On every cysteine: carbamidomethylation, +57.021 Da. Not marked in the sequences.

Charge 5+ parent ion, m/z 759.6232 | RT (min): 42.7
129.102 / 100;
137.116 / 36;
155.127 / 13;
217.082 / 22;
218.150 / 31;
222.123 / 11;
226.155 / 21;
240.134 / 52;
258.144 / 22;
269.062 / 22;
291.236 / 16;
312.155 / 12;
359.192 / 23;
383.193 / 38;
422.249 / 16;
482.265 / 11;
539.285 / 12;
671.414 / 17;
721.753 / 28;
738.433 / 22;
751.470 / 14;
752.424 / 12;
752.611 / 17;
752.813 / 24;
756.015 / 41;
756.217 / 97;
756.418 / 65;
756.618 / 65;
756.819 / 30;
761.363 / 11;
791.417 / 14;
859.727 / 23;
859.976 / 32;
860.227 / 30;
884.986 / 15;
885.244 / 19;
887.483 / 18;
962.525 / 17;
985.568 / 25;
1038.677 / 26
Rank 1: EKTPKTPKGPSSVEDIKAKMQASIEKGGSLPKVEAK (confidence 0.60); alternatively something unlisted (confidence 0.40)
Neutral mass: 3793.080 Da
Explained peaks:
129.102  y1-H2O+
756.217  precursor-NH3^5
756.418  precursor-NH3^5 13C
756.618  precursor-NH3^5 13C2
240.134  b2-H2O+
756.015  precursor-H2O^5
218.150  y2+
756.819  precursor-NH3^5 13C3
985.568  y10+
359.192  b3+
738.433  y21+++
258.144  b2+
671.414  y6+
791.417  b15++

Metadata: Origin (species): Homo sapiens. Experimental condition: material: cell lysate; method: SILAC, Q Exactive; silac pair: MCF-10A vs MCF-7. MS/MS fragmentation: HCD.